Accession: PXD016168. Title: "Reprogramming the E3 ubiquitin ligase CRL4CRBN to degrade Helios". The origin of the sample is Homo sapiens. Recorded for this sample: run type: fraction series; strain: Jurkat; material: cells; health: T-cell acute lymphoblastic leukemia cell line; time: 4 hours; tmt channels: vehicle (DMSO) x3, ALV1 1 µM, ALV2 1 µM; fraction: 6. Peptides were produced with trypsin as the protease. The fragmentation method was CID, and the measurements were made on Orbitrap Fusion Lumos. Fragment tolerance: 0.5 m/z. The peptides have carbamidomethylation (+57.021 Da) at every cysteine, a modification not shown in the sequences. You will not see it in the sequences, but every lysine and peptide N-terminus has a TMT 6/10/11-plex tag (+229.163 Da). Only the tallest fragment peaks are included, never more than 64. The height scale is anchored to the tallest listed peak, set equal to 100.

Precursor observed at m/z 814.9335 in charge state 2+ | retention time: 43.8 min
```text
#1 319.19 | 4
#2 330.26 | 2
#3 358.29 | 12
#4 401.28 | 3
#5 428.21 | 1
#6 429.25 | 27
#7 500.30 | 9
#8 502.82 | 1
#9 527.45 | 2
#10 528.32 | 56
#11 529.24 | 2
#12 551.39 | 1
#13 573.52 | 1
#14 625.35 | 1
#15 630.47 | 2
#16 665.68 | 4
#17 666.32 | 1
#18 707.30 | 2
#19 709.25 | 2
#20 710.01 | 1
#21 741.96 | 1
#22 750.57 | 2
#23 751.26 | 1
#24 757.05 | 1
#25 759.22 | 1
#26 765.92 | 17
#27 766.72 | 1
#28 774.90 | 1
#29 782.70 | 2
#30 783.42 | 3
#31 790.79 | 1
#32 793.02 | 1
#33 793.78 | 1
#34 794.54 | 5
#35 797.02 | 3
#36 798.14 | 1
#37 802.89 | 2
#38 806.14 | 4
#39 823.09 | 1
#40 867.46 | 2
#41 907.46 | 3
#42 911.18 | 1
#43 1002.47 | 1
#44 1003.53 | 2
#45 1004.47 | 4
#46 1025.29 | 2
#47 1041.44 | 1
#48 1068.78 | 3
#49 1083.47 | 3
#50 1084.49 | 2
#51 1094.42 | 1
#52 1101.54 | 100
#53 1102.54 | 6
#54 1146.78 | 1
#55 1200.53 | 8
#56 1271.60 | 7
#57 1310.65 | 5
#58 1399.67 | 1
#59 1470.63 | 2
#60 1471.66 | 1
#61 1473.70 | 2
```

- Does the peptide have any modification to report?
  No, none to report.

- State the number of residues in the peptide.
  14 residues in total.

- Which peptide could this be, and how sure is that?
  QAVPPPAGFTDSGR 99%

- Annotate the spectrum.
  1101.54 → y11
528.32 → b3
429.25 → b2
358.29 → b1
500.30 → a3
1200.53 → y12
1271.60 → y13
1102.54 → y11 isotope
1310.65 → b11
1004.47 → y10
806.14 → precursor-H2O++
319.19 → y3
907.46 → y9
401.28 → a2
1083.47 → y11-H2O
330.26 → a1
529.24 → b3 isotope

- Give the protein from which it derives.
  Tubulin polyglutamylase complex subunit 1 (TPGS1, Q6ZTW0), residues 9 to 22.

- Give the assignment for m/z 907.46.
  The signal at m/z 907.46 is annotated y9: the last 9 residues (PAGFTDSGR), charge 1+.

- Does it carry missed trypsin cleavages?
  The peptide contains none.